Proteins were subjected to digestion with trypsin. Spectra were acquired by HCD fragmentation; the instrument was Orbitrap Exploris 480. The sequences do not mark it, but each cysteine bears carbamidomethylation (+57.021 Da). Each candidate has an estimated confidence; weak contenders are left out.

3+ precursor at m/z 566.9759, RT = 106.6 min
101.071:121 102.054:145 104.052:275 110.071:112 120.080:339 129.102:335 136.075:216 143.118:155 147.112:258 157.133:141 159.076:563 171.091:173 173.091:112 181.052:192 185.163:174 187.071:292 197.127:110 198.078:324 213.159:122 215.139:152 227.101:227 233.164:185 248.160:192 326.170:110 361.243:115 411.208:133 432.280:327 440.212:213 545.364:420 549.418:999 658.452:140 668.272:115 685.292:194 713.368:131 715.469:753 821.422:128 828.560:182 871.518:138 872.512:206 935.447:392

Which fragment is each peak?
y1 = 147.112; y2 = 248.160; y3 = 361.243; y4 = 432.280; y5 = 545.364; y6 = 658.452; y7 = 715.469; y8 = 828.560; b2 = 187.071; y1-H2O = 129.102; a2 = 159.076; int PEV = 326.170; int PEVN = 440.212; int PEVNMN = 685.292; imm. E = 102.054; imm. M = 104.052

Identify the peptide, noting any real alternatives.
DAPEVNMNLGLIALTK
Estimated probability: 0.99

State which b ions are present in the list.
b2.

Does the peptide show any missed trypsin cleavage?
Missed cleavages: none.